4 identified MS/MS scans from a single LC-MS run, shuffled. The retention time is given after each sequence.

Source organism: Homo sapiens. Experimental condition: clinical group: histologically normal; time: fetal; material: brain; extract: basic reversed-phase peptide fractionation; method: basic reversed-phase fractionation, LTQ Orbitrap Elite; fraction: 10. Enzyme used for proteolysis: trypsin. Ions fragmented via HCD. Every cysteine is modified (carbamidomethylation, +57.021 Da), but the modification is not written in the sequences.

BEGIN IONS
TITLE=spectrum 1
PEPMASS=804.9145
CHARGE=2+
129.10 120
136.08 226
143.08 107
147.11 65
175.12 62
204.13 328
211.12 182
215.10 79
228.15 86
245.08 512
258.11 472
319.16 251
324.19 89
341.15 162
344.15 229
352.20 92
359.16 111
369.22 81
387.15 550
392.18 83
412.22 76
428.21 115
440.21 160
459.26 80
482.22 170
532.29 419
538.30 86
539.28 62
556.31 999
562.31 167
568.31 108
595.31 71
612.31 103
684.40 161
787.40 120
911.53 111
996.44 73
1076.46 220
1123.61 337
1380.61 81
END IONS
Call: (+43.01)-VDEVPDGAVKPPTNK
Confidence: 0.99
Competing matches: none
Fragment ions:
147.11	y1
459.26	y4
556.31	y5
684.40	y6
911.53	y9
1123.61	y11
562.31	y11(2+)
143.08	b1
258.11	b2
387.15	b3
129.10	y1-18
538.30	y5-18
539.28	y5-17
359.16	a3
245.08	int. DE
341.15	int. PDGA
344.15	int. DEV
440.21	int. PDGAV
568.31	int. PDGAVK
RT: 48.6 min

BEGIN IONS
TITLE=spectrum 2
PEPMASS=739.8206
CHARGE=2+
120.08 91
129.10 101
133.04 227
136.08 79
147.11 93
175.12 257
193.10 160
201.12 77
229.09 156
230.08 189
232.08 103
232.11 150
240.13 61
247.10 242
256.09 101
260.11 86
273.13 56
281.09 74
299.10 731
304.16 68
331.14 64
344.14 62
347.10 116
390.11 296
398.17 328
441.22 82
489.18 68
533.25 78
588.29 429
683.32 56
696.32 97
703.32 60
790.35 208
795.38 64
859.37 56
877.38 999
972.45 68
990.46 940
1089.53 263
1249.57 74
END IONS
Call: (+43.01)-DACVISSDFHER
Confidence: 0.99
Competing matches: none
Fragment ions:
175.12	y1
304.16	y2
441.22	y3
588.29	y4
703.32	y5
790.35	y6
877.38	y7
990.46	y8
1089.53	y9
1249.57	y10
230.08	b2
390.11	b3
489.18	b4
859.37	y7-18
972.45	y8-18
201.12	int. IS
232.08	int. AC
232.11	int. CV-28
260.11	int. CV
331.14	int. ACV
120.08	imm. F
133.04	imm. C(cam)
RT: 56.1 min

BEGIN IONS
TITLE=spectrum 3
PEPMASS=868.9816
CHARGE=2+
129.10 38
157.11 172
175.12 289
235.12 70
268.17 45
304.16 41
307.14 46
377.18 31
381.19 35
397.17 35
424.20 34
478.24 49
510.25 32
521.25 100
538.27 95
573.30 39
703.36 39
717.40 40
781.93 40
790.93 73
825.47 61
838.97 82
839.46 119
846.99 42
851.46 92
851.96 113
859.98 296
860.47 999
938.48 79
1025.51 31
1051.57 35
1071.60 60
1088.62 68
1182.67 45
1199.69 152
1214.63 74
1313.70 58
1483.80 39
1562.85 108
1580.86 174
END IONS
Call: RPAVVYIGSAGKPHER
Confidence: 0.99
Competing matches: none
Fragment ions:
175.12	y1
304.16	y2
538.27	y4
938.48	y9
1051.57	y10
1214.63	y11
1313.70	y12
1483.80	y14
1580.86	y15
790.93	y15(2+)
1071.60	b11
1199.69	b12
717.40	b14(2+)
1562.85	b15
781.93	b15(2+)
157.11	y1-18
424.20	y3-17
521.25	y4-17
1182.67	b12-17
859.98	p-18(2+)
860.47	p-17(2+)
235.12	int. PH
268.17	int. PAV
RT: 39.7 min

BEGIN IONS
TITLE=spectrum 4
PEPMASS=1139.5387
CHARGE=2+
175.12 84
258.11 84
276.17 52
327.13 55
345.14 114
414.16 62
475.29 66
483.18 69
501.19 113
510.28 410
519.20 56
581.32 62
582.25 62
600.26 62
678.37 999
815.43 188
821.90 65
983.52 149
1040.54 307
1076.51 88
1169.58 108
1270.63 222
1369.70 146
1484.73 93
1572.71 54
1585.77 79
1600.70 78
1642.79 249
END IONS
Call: SSTSSSVGTDVTEGPAHPAPHTR
Confidence: 0.99
Competing matches: none
Fragment ions:
175.12	y1
276.17	y2
510.28	y4
581.32	y5
678.37	y6
815.43	y7
983.52	y9
1040.54	y10
1169.58	y11
1270.63	y12
1369.70	y13
1484.73	y14
1585.77	y15
1642.79	y16
821.90	y16(2+)
1600.70	b17
258.11	b3-18
345.14	b4-18
519.20	b6-18
1572.71	a17
RT: 35.1 min